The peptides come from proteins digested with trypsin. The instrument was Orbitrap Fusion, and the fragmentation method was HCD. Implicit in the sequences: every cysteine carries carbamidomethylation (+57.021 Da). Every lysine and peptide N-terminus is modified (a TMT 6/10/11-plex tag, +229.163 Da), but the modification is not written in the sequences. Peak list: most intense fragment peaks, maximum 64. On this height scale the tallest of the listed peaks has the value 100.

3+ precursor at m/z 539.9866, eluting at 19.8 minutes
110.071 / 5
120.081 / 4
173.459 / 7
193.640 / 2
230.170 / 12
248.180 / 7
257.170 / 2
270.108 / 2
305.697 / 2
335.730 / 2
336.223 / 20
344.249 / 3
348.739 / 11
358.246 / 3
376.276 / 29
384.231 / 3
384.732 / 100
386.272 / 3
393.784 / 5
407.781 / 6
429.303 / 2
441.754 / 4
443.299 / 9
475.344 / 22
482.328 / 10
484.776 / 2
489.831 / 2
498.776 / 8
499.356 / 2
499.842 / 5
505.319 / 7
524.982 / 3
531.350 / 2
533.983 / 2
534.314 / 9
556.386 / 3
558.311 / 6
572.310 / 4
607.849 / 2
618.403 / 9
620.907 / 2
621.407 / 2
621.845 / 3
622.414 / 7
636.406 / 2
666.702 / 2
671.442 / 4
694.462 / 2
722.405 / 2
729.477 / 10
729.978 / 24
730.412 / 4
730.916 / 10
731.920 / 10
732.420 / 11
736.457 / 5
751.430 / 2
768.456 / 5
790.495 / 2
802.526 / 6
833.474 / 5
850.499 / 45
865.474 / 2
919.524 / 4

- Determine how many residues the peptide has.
  Peptide length = 10 residues.

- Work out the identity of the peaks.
  y1 +K: 376.28
y2 +V: 475.34
y3 +F: 622.41
y4 +N: 736.46
y5 +N: 850.50
b1 +R: 386.27
b1^2: 193.64
b2 +I: 499.36
b5 +PGN[Deamidated]: 768.46
b5^2: 384.73
b6^2 +N: 441.75
b7^2 +N: 498.78
b8^2 +F: 572.31
b9^2 +V: 621.85
y5-NH3: 833.47
b2-NH3: 482.33
b4-NH3: 636.41
b5-NH3: 751.43
b6-NH3: 865.47
prec-H2O^3: 533.98
prec-NH3^3: 534.31
PGN[Deamidated] internal: 270.11
imm F: 120.08
whole tag: 230.17

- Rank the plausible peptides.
  RIPGN[Deamidated]NNFVK (prob. 98%)